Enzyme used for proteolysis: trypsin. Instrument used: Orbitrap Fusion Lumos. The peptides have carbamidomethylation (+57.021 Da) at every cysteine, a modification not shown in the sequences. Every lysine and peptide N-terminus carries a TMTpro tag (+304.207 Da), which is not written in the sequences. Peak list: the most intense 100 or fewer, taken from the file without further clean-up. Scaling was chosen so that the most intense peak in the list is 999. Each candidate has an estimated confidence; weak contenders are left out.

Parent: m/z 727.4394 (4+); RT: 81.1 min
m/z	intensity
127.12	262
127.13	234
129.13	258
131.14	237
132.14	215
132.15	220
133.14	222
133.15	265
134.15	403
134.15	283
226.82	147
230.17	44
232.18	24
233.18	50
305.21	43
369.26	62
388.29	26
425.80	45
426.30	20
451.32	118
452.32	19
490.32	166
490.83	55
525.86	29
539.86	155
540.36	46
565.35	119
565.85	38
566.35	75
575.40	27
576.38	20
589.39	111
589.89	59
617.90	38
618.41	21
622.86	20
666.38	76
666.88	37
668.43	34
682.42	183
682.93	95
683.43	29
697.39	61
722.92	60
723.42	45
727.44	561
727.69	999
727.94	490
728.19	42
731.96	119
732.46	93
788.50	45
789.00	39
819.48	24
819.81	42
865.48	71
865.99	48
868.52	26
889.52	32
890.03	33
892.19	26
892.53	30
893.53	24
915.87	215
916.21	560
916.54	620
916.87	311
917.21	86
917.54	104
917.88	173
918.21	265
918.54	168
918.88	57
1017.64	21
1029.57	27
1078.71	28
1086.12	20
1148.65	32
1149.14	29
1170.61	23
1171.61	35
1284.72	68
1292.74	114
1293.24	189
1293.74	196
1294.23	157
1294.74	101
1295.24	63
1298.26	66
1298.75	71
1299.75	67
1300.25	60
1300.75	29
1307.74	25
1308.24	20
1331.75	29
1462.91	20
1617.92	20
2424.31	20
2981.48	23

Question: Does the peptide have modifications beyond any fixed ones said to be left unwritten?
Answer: No, there is none to report.

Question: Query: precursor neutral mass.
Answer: 2905.728 Da, where the mass equals 4 times (m/z − 1.00728).

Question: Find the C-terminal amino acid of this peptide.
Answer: Lysine, i.e. K.

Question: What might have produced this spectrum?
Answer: KIEVVGEVISDKMDK
Match confidence: firm
Alternatives: n/a

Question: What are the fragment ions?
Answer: [(127.12, "reporter ion"), (127.13, "reporter ion"), (129.13, "reporter ion"), (131.14, "reporter ion"), (132.14, "reporter ion"), (132.15, "reporter ion"), (133.14, "reporter ion"), (133.15, "reporter ion"), (134.15, "reporter ion"), (134.15, "reporter ion"), (305.21, "tag ion"), (369.26, "b1^2"), (425.80, "b2^2"), (426.30, "b2^2 M+1"), (451.32, "y1"), (452.32, "y1 M+1"), (490.32, "b3^2"), (490.83, "b3^2 M+1"), (539.86, "b4^2"), (540.36, "b4^2 M+1"), (565.35, "y4^2"), (565.85, "y4^2 M+1"), (589.39, "b5^2"), (589.89, "b5^2 M+1"), (617.90, "b6^2"), (618.41, "b6^2 M+1"), (622.86, "y5^2"), (666.38, "y6^2"), (666.88, "y6^2 M+1"), (682.42, "b7^2"), (682.93, "b7^2 M+1"), (683.43, "b7^2 M+2"), (697.39, "y3"), (722.92, "y7^2"), (723.42, "y7^2 M+1"), (727.44, "prec^4"), (727.69, "prec^4 M+1"), (727.94, "prec^4 M+2"), (728.19, "prec^4 M+3"), (731.96, "b8^2"), (732.46, "b8^2 M+1"), (788.50, "b9^2"), (789.00, "b9^2 M+1"), (819.48, "b14^3"), (819.81, "b14^3 M+1"), (865.48, "y10^2"), (865.99, "y10^2 M+1"), (889.52, "b11^2"), (890.03, "b11^2 M+1"), (1078.71, "b4"), (1331.75, "y6"), (1462.91, "b8")]

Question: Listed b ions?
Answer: b1, b2, b3, b4, b5, b6, b7, b8, b9, b11 and b14.

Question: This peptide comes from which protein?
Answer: Small ribosomal subunit protein uS17 (rpsQ, Q6MJ23), residues 10 to 24.

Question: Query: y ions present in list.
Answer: y1, y3, y4, y5, y6, y7 and y10.

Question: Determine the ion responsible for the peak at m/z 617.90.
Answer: The peak at m/z 617.90 is assigned to b6^2, which represents the first 6 residues (KIEVVG), charge 2+.